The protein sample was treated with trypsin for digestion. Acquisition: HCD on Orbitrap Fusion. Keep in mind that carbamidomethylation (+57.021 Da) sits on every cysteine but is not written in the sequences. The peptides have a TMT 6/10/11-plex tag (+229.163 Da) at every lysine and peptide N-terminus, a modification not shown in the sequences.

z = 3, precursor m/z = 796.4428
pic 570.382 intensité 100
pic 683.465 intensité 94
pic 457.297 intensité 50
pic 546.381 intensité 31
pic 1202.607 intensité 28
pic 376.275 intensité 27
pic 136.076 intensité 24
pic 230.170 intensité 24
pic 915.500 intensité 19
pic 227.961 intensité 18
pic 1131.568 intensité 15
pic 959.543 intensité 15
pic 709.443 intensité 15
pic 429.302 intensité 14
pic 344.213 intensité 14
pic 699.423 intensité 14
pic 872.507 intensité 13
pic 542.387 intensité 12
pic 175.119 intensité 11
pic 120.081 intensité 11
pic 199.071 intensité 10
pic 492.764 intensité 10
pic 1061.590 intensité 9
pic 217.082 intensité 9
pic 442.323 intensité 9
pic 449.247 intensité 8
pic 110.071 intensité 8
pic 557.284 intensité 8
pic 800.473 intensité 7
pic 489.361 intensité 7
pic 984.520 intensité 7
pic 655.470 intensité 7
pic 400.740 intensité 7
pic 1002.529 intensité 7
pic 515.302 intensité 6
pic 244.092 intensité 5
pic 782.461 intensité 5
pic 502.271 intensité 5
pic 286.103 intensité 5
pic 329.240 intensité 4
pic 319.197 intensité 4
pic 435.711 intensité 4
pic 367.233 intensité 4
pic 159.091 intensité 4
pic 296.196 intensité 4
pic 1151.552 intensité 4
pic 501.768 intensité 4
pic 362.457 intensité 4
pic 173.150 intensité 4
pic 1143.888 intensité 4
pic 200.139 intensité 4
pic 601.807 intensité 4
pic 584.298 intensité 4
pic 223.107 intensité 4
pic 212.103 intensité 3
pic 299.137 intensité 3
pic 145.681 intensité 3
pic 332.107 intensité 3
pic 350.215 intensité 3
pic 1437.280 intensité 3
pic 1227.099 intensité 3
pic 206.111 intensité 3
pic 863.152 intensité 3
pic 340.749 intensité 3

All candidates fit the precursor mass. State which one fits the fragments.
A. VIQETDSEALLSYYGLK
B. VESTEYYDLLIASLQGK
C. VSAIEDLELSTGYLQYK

Answer: A
A count of matched b and y ions gives 15 for A, 2 for B and 2 for C.

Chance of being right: 99%
Fragment ions: 570.382 b3, 546.381 y3, 1202.607 b9, 376.275 y1, 136.076 imm Y, 230.170 whole tag, 915.500 b6, 1131.568 b8, 959.543 y6, 709.443 y4, 699.423 b4, 872.507 y5, 542.387 a3, 199.071 int TD-H2O, 217.082 int TD, 442.323 b2, 800.473 b5, 489.361 y2, 984.520 b7-H2O, 1002.529 b7, 782.461 b5-H2O, 329.240 b1, 332.107 int DSE